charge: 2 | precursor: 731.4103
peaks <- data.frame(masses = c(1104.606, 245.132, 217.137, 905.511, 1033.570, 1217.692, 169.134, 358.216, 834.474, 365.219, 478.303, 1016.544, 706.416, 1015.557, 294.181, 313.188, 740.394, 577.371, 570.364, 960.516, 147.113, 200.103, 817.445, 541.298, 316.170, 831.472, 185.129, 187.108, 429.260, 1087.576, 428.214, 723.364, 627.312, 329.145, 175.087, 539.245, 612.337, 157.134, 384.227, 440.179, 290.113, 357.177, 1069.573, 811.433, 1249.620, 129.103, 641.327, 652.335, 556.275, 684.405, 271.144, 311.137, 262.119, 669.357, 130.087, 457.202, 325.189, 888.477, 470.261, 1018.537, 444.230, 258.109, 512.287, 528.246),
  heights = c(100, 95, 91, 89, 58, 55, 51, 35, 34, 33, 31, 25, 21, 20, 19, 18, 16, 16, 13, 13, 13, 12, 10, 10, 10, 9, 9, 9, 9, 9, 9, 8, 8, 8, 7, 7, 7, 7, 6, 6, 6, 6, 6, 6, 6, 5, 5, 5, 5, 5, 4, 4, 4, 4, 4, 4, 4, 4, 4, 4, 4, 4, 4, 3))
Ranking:
- LMLAQAQEVIAFK (confidence 99%)
Modifications: none
Formula: C67H112N16O18S
Theoretical neutral mass: 1460.8061 Da
Precursor error: -0.1 ppm
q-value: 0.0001
Source protein: Programmed cell death 6-interacting protein (LOC113493341, A0A7E5VFQ6)
Precursor neutral mass: 1460.806 Da
Fragment matches: y10 at 1104.61 | b2 at 245.13 | a2 at 217.14 | y8 at 905.51 | y9 at 1033.57 | y11 at 1217.69 | b3 at 358.22 | y7 at 834.47 | y3 at 365.22 | y4 at 478.30 | y9-NH3 at 1016.54 | y6 at 706.42 | y9-H2O at 1015.56 | y2 at 294.18 | int LAQ at 313.19 | y5 at 577.37 | y1 at 147.11 | int AQ at 200.10 | y7-NH3 at 817.45 | int MLA at 316.17 | int LA at 185.13 | y10-NH3 at 1087.58 | int AQEV at 428.21 | int AQE at 329.15 | int LA-CO at 157.13 | int LAQA at 384.23 | int QEV at 357.18 | y1-H2O at 129.10 | int AQE-H2O at 311.14 | y1-NH3 at 130.09 | int QAQE at 457.20 | y8-NH3 at 888.48 | int QEVI at 470.26 | int MLAQ at 444.23 | int QE at 258.11

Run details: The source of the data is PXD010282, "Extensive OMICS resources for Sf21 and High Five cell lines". The study covers Spodoptera frugiperda and Trichoplusia ni. Sample details: strain: High Five; material: cells; extract: tryptic peptides, high pH reversed-phase prefractionated; method: MaxQuant Andromeda peak list, HCD FTMS. Peptides were generated by digestion with trypsin. Peaks come from MaxQuant's processed lists, in which most multiply charged fragments are given as 1+.